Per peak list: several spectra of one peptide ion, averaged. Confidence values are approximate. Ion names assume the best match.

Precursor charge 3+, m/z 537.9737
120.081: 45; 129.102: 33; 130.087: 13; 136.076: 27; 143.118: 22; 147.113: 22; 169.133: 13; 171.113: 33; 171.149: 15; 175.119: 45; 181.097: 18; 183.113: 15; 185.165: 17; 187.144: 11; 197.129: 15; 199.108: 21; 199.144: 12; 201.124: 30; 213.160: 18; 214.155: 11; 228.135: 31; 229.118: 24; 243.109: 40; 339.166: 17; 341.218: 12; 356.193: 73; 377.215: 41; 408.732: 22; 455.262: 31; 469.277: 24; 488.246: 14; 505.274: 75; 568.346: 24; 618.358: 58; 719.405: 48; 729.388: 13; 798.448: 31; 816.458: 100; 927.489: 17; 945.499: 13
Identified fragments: [(175.119, "y1"), (377.215, "y3"), (505.274, "y4"), (618.358, "y5"), (719.405, "y6"), (816.458, "y7"), (408.732, "y7++"), (945.499, "y8"), (228.135, "b2"), (356.193, "b3"), (469.277, "b4"), (568.346, "b5"), (488.246, "y4-NH3"), (798.448, "y7-H2O"), (927.489, "y8-H2O"), (339.166, "b3-NH3"), (171.113, "PT-CO internal"), (171.149, "VV-CO internal"), (181.097, "PT-H2O internal"), (185.165, "LV-CO internal"), (199.108, "PT internal"), (199.144, "VV internal"), (201.124, "VE-CO internal"), (213.160, "LV internal"), (229.118, "VE internal"), (243.109, "NQ internal"), (341.218, "QLV internal"), (455.262, "NQLV internal")]
Best candidate: INQLVVEPTLQTTR (secure)
Mods: none; Molecular formula: C70H122N20O23; Theoretical neutral mass: 1610.8992 Da; Source protein: Type II NADH:quinone oxidoreductase (ndh, P00393); Position in protein: 293-306; Order not fixed by the main ion series: I1-N2

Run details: Organism(s): Escherichia coli. The spectra were recorded with HCD fragmentation.